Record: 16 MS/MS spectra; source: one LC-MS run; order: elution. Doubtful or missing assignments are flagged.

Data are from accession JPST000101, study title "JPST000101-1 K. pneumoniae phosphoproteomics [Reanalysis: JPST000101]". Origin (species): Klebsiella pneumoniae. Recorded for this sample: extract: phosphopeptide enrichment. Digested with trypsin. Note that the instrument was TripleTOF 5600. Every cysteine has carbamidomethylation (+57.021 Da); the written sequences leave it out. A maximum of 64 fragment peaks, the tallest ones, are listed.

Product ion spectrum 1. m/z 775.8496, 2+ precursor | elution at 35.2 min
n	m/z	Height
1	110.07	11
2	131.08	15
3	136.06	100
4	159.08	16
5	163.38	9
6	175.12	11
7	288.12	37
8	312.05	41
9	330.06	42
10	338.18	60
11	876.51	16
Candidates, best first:
1. SAELLDNM[Oxidation]AHDYR (confidence 90%)
Ions assigned:
ion	m/z
imm H	110.07
a2	131.08
b2	159.08
y1	175.12
b3	288.12
y2	338.18

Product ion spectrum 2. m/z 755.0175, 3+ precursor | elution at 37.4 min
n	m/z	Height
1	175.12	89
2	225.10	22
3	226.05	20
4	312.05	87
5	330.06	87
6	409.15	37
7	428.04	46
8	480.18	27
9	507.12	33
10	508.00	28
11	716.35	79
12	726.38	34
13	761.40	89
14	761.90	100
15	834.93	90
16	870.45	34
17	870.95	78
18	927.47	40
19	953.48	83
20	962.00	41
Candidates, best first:
1. QNS[Phospho]GGAFANINRPVSGATHER (confidence 90%)
Ions assigned:
ion	m/z
y1	175.12
b2-H2O	225.10
b5-NH3	507.12
y14^2+	761.40
y14^2+ M+1	761.90
y15^2+	834.93
y16^2+	870.45
y18^2+	927.47
y9	953.48

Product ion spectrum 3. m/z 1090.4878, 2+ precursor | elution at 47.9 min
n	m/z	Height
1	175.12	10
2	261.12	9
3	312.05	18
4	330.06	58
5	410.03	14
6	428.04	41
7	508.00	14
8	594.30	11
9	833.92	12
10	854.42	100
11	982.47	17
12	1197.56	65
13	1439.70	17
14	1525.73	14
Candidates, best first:
1. GTVS[Phospho]TESGALSQQPYGFNTR (confidence 45%)
2. GT[Phospho]VSTESGALSQQPYGFNTR (confidence 20%)
3. GTVST[Phospho]ESGALSQQPYGFNTR (confidence 15%)
4. anything else (confidence 20%)
Localization is not certain.
Ions assigned (first sequence):
ion	m/z
y1	175.12
internal-PY	261.12
y5	594.30
y7	854.42
y8	982.47
y10	1197.56
y14	1525.73

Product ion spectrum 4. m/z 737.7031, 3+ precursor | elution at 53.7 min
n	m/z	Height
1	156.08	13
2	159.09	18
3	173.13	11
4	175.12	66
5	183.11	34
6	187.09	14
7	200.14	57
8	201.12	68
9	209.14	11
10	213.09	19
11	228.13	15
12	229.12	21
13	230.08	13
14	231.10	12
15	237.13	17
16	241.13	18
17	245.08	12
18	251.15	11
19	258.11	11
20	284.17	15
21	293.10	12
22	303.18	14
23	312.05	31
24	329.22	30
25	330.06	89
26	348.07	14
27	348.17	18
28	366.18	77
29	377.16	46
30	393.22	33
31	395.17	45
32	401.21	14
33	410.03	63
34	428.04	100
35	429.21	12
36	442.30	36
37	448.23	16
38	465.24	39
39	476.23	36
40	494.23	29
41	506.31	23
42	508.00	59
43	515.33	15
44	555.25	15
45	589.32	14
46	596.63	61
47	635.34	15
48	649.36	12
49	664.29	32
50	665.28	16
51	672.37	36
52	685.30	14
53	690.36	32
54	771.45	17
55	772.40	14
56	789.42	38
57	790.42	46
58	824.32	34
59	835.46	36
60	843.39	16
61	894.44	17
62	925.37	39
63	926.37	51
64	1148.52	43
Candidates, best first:
1. EVHVPDIGGDEVEVTEIM[Oxidation]VK (confidence 90%)
Ions assigned:
ion	m/z
a2	201.12
internal-IGG	228.13
b2	229.12
y3-CH4SO	329.22
b3-H2O	348.17
b3	366.18
y3	393.22
y4-CH4SO	442.30
b4	465.24
y5	635.34
b7-H2O	772.40
b7	790.42
y7	835.46
b11	1148.52

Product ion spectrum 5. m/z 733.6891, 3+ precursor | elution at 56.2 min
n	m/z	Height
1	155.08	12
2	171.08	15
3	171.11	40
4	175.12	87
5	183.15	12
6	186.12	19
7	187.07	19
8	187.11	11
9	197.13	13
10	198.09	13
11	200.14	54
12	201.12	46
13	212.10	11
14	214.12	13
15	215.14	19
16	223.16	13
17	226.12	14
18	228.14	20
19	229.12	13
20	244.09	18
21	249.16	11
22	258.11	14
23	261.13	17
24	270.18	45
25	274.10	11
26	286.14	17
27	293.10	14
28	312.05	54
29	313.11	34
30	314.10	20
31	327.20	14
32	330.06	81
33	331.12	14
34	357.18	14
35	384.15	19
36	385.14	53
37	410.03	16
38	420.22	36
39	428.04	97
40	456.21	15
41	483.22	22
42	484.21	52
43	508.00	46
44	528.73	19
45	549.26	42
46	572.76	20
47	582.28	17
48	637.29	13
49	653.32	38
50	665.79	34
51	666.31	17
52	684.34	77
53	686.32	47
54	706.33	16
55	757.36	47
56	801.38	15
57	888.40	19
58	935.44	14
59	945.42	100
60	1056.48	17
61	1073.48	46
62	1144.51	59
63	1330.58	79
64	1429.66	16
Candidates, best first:
1. QSDAVVAVVGEAQGMAHEASSR (confidence 99%)
Ions assigned:
ion	m/z
internal-AV	171.11
y1	175.12
internal-DA	187.07
b2-H2O	198.09
internal-GEA	258.11
internal-AVV	270.18
internal-SDA	274.10
internal-DAV	286.14
b3-H2O	313.11
b3-NH3	314.10
internal-AVVG	327.20
b3	331.12
internal-VGEA	357.18
b4-H2O	384.15
b4-NH3	385.14
y4	420.22
b5-H2O	483.22
b5-NH3	484.21
y10-NH3^2+	528.73
y5	549.26
y11^2+	572.76
b6-H2O	582.28
y12^2+	637.29
b7-H2O	653.32
y13^2+	665.79
y6	686.32
y14-H2O^2+	706.33
y7	757.36
y8	888.40
y9	945.42
y10	1073.48
y11	1144.51
y13	1330.58
y14	1429.66

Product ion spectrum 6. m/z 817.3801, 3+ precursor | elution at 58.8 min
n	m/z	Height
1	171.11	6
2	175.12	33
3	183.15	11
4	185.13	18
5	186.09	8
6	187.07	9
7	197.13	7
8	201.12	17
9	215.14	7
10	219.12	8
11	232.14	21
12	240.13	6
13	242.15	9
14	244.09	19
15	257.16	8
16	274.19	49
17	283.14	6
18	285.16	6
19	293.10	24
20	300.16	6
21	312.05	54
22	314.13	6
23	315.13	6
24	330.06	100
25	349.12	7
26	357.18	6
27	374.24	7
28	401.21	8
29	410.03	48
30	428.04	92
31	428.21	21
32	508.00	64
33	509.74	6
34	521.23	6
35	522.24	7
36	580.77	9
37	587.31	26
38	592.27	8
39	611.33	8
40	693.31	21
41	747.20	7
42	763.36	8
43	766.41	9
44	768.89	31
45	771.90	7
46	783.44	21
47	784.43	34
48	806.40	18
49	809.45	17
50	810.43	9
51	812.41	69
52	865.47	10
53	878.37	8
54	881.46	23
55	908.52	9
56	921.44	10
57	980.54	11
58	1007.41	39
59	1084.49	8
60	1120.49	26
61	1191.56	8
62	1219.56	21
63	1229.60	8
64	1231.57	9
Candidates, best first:
1. RYADEGADELVFYDITASSDGR (confidence 90%)
Ions assigned:
ion	m/z
y1	175.12
y2	232.14
y5	521.23
y6	592.27
y7	693.31
y8	806.40
b8	878.37
b9	1007.41
y10	1084.49
b10	1120.49
b11	1219.56
y11	1231.57
Another precursor seems to contribute: IADQLIVGGGIANTFVAAQGHNVGK/3 at m/z 817.44, with b2 185.13, b3 300.16, b4 428.21, y6 611.33, y8 810.43, y9 881.46

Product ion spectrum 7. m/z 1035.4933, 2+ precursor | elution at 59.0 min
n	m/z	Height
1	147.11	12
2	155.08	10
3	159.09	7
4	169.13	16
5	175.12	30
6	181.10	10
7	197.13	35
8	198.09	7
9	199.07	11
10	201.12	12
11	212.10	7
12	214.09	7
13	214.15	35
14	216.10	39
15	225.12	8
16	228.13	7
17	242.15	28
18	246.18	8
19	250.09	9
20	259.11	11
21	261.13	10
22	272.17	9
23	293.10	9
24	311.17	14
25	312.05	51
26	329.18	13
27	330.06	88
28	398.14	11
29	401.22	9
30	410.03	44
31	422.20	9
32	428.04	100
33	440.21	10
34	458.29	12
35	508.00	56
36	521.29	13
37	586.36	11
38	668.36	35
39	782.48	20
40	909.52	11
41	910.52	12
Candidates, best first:
1. QISQMEDEAEAAVFSSTVK (confidence 90%)
Ions assigned:
ion	m/z
y1	147.11
a2	214.15
b2-NH3	225.12
b2	242.15
y2	246.18
b3-H2O	311.17
b3	329.18
b4-NH3	440.21
y5	521.29

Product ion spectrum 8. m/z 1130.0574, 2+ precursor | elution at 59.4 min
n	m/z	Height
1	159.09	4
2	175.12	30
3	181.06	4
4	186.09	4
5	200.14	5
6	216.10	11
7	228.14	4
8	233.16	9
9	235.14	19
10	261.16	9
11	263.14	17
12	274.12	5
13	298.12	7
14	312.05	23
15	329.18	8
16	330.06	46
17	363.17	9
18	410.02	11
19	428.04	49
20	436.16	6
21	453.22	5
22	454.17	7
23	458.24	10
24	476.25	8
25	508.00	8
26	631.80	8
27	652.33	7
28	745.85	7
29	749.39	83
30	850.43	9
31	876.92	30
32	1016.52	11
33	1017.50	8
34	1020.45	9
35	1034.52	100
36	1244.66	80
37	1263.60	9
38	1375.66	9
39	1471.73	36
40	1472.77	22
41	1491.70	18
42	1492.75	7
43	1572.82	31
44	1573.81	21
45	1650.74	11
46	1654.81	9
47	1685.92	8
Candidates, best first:
1. LFSQLTGST[Phospho]PLPSTPSYNIR (confidence 60%)
2. LFSQLTGS[Phospho]TPLPSTPSYNIR (confidence 35%)
Localization is not certain.
Ions assigned (first sequence):
ion	m/z
y1	175.12
internal-SQ	216.10
a2	233.16
b2	261.16
internal-SQL	329.18
internal-FSQ	363.17
b4-H2O	458.24
b4	476.25
y5	652.33
y6	749.39
y7	850.43
y9-H2O	1016.52
y9-NH3	1017.50
y9	1034.52
y11	1244.66

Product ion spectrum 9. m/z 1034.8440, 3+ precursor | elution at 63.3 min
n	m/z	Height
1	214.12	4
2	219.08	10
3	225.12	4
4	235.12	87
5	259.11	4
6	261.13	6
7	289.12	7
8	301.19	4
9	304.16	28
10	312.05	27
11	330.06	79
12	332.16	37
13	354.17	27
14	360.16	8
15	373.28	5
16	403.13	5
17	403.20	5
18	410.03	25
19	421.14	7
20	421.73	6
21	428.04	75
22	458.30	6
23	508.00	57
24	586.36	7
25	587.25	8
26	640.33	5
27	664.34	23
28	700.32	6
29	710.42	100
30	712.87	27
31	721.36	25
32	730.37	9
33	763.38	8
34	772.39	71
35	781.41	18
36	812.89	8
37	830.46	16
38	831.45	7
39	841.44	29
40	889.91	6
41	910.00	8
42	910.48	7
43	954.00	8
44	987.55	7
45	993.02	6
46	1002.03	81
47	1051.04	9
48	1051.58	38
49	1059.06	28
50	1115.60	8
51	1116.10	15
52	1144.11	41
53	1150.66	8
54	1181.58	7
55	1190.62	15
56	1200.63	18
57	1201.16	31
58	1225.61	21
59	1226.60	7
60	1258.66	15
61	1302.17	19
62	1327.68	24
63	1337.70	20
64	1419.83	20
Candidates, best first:
1. AIM[Oxidation]ASDLGLNPSS[Phospho]AGSDIRVPLPPLTEER (confidence 45%)
2. AIM[Oxidation]ASDLGLNPSSAGS[Phospho]DIRVPLPPLTEER (confidence 30%)
3. AIM[Oxidation]ASDLGLNPS[Phospho]SAGSDIRVPLPPLTEER (confidence 15%)
Localization is not certain.
Ions assigned (first sequence):
ion	m/z
y4-NH3^2+	259.11
y2	304.16
b3	332.16
b4	403.20
internal-M[Oxidation]ASD	421.14
b6-H2O	587.25
b7-H2O	700.32
y12^2+	710.42
y15-NH3^2+	831.45
y7	841.44
y17-H3PO4^2+	910.00
y19-H3PO4^2+	1002.03
y9	1051.58
y20-H3PO4^2+	1059.06
y21-H3PO4^2+	1115.60
y21-H3PO4^2+ M+1	1116.10
y22-H3PO4^2+	1144.11
y10	1150.66
y23-H3PO4^2+	1200.63
y12	1419.83

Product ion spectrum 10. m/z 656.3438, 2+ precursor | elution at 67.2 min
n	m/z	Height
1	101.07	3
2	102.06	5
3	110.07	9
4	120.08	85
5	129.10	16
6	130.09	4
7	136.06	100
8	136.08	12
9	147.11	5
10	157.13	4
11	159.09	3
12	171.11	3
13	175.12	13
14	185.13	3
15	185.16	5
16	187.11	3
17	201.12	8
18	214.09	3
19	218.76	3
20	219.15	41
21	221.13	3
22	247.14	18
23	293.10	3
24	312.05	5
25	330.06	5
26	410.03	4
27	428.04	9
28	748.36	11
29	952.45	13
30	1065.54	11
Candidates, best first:
1. FVLGFAEEMLR (confidence 90%)
Ions assigned:
ion	m/z
imm E	102.06
imm F	120.08
internal-LG	171.11
y1	175.12
a2	219.15
b2	247.14
y6	748.36
y8	952.45
y9	1065.54

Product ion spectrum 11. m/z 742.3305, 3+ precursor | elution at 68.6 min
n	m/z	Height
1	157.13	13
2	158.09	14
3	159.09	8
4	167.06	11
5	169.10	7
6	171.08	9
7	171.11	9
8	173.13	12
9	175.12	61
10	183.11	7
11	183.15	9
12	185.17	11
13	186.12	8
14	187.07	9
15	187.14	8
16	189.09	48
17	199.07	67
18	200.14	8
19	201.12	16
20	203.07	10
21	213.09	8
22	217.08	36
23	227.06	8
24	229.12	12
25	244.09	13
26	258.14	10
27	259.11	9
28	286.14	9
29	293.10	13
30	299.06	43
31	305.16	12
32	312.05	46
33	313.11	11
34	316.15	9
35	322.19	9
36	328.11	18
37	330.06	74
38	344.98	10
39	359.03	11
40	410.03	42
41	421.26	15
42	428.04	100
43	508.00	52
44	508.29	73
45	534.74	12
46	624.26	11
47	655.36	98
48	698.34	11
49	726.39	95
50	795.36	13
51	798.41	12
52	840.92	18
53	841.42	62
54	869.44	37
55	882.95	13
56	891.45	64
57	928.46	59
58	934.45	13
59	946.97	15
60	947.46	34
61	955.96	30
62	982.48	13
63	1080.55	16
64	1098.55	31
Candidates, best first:
1. DTETS[Phospho]ERLDGLSDAFSVFR (confidence 90%)
2. DTET[Phospho]SERLDGLSDAFSVFR (confidence 5%)
Localization is not certain.
Ions assigned (first sequence):
ion	m/z
y1-NH3	158.09
internal-GL	171.11
internal-LS-CO	173.13
y1	175.12
internal-LS-H2O	183.11
internal-DA	187.07
a2	189.09
b2-H2O	199.07
internal-LS	201.12
internal-SD	203.07
b2	217.08
internal-LD	229.12
internal-GLS	258.14
internal-LDG	286.14
y2-NH3	305.16
internal-LSD	316.15
y2	322.19
b3-H2O	328.11
y3	421.26
y4	508.29
y5	655.36
y6	726.39
y15-H3PO4^2+	840.92
y7	841.42
y16-H3PO4^2+	891.45
y8	928.46
y17-H3PO4^2+	955.96
y10-H2O	1080.55
y10	1098.55

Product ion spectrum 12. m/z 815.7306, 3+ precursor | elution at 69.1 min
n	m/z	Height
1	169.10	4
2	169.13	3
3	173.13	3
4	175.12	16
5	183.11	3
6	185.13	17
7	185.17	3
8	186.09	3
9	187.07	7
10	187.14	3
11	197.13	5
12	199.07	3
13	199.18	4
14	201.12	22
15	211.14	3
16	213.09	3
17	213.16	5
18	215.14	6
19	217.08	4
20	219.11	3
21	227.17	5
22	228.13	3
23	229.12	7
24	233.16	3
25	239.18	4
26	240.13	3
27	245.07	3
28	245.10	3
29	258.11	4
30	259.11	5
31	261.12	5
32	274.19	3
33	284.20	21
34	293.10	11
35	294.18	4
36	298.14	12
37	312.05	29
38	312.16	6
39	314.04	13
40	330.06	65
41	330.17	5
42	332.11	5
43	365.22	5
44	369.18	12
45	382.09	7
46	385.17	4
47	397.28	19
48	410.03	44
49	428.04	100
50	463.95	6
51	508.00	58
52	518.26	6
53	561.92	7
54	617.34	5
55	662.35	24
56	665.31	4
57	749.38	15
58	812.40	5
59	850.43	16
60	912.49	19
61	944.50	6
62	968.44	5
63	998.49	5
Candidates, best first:
1. IAVLITDDFEDSEFTSPAEAFK (confidence 90%)
Ions assigned:
ion	m/z
y3^2+	183.11
b2	185.13
b3	284.20
y2	294.18
y3	365.22
b4	397.28
y6	662.35
y7	749.38
y8	850.43

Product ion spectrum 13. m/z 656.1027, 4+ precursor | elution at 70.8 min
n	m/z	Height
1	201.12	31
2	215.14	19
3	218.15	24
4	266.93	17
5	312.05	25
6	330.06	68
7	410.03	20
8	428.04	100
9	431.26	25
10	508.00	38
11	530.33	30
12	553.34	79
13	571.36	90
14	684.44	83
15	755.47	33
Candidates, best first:
1. RVTITIAADS[Phospho]IENAVKSELVNVAK (confidence 60%)
2. RVTITIAADSIENAVKS[Phospho]ELVNVAK (confidence 30%)
Localization is not certain.
Ions assigned (first sequence):
ion	m/z
y2-NH3	201.12
internal-TI	215.14
y2	218.15
y4	431.26
y5	530.33
b5-H2O	553.34
b5	571.36
b6	684.44
b7	755.47

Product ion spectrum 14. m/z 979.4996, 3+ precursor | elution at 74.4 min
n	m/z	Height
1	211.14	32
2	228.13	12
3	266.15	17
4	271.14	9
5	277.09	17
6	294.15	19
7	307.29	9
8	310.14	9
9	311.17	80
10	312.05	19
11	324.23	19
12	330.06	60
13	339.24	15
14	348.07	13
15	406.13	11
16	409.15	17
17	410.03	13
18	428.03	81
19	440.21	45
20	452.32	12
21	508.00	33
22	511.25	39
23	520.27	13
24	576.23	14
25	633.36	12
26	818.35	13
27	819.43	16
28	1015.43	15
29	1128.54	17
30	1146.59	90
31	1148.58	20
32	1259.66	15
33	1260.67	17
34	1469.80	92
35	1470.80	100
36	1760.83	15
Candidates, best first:
1. S[Phospho]LQEAVM[Oxidation]EEIIKPILPTEWLNASTK (confidence 90%)
Ions assigned:
ion	m/z
internal-PI	211.14
internal-LN	228.13
internal-M[Oxidation]E	277.09
b3-H3PO4	311.17
internal-PIL	324.23
internal-IKP	339.24
internal-M[Oxidation]EE	406.13
b3	409.15
b4-H3PO4	440.21
internal-IIKP	452.32
b5-H3PO4	511.25
y5	520.27
y6	633.36
y7	819.43
b9-H3PO4	1015.43
b10-H3PO4	1128.54
y10	1146.59
y11	1259.66
y13	1469.80
y13 M+1	1470.80

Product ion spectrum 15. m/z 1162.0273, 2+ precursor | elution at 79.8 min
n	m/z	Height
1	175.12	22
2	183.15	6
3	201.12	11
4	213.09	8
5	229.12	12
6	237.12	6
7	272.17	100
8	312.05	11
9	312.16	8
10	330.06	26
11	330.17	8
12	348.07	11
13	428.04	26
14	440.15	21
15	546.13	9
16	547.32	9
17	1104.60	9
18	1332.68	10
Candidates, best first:
1. M[Oxidation]YEFSDMAEVESVLEGLTTR (confidence 90%)
Ions assigned:
ion	m/z
y1	175.12
b3	440.15
y5	547.32
y10	1104.60
y12	1332.68

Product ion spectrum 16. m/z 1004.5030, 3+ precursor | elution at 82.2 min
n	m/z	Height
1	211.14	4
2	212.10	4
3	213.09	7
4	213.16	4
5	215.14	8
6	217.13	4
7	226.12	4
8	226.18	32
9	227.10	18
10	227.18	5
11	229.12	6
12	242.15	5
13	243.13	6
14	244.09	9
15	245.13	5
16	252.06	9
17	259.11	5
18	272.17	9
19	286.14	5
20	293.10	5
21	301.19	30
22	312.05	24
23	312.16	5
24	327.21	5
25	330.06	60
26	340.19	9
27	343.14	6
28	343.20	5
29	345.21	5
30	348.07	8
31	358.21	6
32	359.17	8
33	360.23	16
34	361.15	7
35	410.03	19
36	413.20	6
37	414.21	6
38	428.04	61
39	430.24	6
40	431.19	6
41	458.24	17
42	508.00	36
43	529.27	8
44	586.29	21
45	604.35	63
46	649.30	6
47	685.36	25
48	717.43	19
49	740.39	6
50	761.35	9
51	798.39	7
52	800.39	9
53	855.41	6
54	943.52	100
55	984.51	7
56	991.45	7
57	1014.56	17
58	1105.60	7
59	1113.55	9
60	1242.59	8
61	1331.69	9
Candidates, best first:
1. MASAIETGMVYINWLTDTAPELPFGGVK (confidence 90%)
Ions assigned:
ion	m/z
internal-PEL	340.19
b4-H2O	343.14
y4-NH3	343.20
internal-PFGG	359.17
y4	360.23
b4	361.15
internal-INW	414.21
internal-PFGGV	458.24
y6	604.35
y7	717.43
b8	761.35
y9	943.52
b10	991.45
y10	1014.56
y13	1331.69